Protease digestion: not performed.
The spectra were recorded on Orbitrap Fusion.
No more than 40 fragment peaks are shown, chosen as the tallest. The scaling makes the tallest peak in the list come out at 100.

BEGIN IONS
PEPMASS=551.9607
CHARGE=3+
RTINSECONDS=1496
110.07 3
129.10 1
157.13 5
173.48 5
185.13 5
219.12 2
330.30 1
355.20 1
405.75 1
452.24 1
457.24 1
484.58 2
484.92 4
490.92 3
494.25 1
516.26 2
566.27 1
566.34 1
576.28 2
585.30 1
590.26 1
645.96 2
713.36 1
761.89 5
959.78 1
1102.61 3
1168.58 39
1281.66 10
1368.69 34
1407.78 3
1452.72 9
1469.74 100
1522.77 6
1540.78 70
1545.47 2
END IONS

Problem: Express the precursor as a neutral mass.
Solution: 1652.860 Da, which is the difference m/z − 1.00728 multiplied by 3.

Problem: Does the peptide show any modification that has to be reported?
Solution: No, none.

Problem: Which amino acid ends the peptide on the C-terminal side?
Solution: Arginine, i.e. R.

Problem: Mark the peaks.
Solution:
mz,ion
1469.74,y12+
1540.78,y13+
1168.58,y9+
1368.69,y11+
1281.66,y10+
1452.72,y12-NH3+
1522.77,y13-H2O+
157.13,a2+
761.89,y13-H2O++
185.13,b2+
110.07,imm(H)
516.26,y8++
576.28,y9-NH3++
355.20,b4-H2O+
457.24,int(QSQL)
452.24,y7++

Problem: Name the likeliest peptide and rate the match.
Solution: LATSIHQSQLDRER
Confidence in the match: 0.99